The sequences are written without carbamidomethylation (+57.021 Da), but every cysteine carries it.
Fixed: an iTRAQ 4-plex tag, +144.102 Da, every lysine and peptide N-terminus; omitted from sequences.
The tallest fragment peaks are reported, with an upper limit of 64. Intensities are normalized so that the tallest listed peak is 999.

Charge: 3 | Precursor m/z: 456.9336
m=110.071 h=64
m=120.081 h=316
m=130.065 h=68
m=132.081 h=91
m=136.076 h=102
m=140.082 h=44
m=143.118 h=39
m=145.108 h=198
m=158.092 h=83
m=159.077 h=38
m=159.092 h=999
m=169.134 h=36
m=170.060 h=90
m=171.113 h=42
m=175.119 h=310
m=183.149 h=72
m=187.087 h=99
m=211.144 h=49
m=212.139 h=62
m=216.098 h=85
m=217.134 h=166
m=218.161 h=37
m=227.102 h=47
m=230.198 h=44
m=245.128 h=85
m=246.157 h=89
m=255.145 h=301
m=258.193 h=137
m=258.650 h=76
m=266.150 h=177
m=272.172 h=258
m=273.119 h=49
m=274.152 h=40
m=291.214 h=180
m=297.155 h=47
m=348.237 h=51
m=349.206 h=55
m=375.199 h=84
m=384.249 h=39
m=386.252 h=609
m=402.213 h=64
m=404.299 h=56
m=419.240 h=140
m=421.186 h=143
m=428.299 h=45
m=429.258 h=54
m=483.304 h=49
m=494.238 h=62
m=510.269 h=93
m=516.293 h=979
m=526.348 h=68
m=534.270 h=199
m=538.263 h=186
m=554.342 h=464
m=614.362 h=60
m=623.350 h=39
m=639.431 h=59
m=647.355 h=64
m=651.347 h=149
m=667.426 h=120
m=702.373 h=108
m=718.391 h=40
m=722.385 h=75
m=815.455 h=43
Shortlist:
1. LQPALWPFPR | very high, 99%
Modifications: only the fixed ones | Calculated mass: 1367.7836 Da | Precursor error: -3.4 ppm | Matched intensity: 65% | Bond coverage: 9 of 9 | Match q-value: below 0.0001 | Source protein: Beta-hexosaminidase subunit beta (Hexb, P20060) | Location: 31-40 | Residues the ladder does not order: none
Annotated peaks: W immonium = 159.092, y(4) = 516.293, b(2) = 386.252, b(4) = 554.342, F immonium = 120.081, y(1) = 175.119, y(2)-NH3 = 255.145, y(2) = 272.172, intact tag = 145.108, internal PF-CO = 217.134, y(3) = 419.240, b(1) = 258.193, b(5) = 667.426, y(5) = 702.373, internal PF = 245.128, y(1)-NH3 = 158.092, y(4)++ = 258.650, a(4) = 526.348, y(3)-NH3 = 402.213, a(5) = 639.431, b(3) = 483.304, internal QPA = 297.155, a(1) = 230.198, y(6) = 815.455

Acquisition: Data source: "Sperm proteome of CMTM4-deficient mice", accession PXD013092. The material is from Mus musculus. Recorded for this sample: material: sperm; itraq mix: Cmtm4 knockout and wild type. Protease for the digest: trypsin. Measured on Q Exactive.